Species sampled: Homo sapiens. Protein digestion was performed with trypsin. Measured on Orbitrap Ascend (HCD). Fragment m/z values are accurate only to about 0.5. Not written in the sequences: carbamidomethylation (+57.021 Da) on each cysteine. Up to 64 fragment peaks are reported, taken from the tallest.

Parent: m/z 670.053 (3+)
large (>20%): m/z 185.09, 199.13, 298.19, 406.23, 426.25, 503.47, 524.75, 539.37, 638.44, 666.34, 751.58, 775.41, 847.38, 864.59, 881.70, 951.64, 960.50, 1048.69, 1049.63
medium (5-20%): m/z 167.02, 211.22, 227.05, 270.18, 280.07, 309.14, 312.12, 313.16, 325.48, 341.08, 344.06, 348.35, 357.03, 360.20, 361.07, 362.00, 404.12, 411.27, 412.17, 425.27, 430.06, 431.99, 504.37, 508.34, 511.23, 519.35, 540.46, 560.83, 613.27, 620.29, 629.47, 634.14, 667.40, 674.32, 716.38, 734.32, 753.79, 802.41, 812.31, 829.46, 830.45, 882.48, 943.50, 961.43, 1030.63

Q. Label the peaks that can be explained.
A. 185.09 y1 | 313.16 y2 | 426.25 y3 | 539.37 y4 | 270.18 y4 2+ | 638.44 y5 | 751.58 y6 | 864.59 y7 | 951.64 y8 | 1048.69 y9 | 524.75 y9 2+ | 404.12 b4 | 734.32 b7 | 847.38 b8 | 960.50 b9 | 540.46 y4 isotope | 961.43 b9 isotope | 1049.63 y9 isotope

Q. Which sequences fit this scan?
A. FGAQNESLLPSILVLLQR[Label:13C(6)15N(4)]
Match probability: 0.99

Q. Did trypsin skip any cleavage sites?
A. Zero.

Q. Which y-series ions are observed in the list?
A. y1, y2, y3, y4, y5, y6, y7, y8 and y9.

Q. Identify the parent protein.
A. Coatomer subunit gamma-2 (COPG2, Q9UBF2), residues 498 to 515.

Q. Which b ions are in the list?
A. b4, b7, b8 and b9.